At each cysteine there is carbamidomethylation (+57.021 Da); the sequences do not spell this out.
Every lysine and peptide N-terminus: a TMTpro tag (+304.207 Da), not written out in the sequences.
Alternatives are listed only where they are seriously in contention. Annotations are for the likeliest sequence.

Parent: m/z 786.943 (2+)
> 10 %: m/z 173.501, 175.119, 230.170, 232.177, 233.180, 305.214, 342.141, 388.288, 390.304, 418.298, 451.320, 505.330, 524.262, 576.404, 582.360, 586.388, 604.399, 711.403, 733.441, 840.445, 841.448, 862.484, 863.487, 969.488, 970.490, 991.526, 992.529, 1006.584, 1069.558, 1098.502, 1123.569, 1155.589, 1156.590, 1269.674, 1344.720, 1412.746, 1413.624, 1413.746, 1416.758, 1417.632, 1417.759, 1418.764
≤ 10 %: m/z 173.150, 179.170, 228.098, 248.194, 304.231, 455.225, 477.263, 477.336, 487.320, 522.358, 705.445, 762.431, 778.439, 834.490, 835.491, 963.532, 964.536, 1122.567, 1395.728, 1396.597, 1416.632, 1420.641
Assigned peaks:
451.320	y1 +K
582.360	y2 +M
711.403	y3 +E
840.445	y4 +E
969.488	y5 +E
1155.589	y7 +SV
418.298	b1 +L
505.330	b2 +S
604.399	b3 +V
733.441	b4 +E
862.484	b5 +E
991.526	b6 +E
1122.567	b7 +M
487.320	b2-H2O
586.388	b3-H2O
390.304	a1
477.336	a2
576.404	a3
705.445	a4
834.490	a5
963.532	a6
305.214	intact tag
841.448	y4 isotope
863.487	b5 isotope
964.536	a6 isotope
Peptide: LSVEEEMK, probability 0.99
Calculated monoisotopic mass: 1571.8726 Da
Share of listed intensity explained: 48%
Protein: Potassium channel tetramerization domain containing 8 (Kctd8, A0ABK0LAW4)
Precursor neutral mass: 1571.871 Da
Stretches of unproven order: none

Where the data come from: Sample origin: Rattus norvegicus. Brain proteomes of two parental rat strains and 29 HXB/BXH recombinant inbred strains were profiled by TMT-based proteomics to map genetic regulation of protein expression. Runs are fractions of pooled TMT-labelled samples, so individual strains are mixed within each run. The proteins had been digested by trypsin. Instrument and fragmentation method: Orbitrap Fusion, HCD.